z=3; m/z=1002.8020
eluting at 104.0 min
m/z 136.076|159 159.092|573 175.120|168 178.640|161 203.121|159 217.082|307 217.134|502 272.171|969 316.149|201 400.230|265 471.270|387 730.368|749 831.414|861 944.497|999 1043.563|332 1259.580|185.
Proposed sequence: VDQSDGSFLDDEQINGGWVLTC[+57.0215]VAQPR
Match probability: 0.90
Mods: carbamidomethylation on C22
Elemental formula: C128H196N36O46S
Monoisotopic mass: 3005.3825 Da
Cleavages seen: 8 of 26
Protein match: Ferredoxin (KK1_021070, A0A151UBX8)
Protein's organism: Cajanus cajan
Precursor neutral mass: 3005.384 Da
Peak annotations: 159.092 is Imm-W, 175.120 is y1, 272.171 is y2, 400.230 is y3, 471.270 is y4, 730.368 is y6, 831.414 is y7, 944.497 is y8, 1043.563 is y9

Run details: In terms of species, the sample is from Cajanus cajan. The proteins had been digested by trypsin. MS instrument: Q Exactive HF.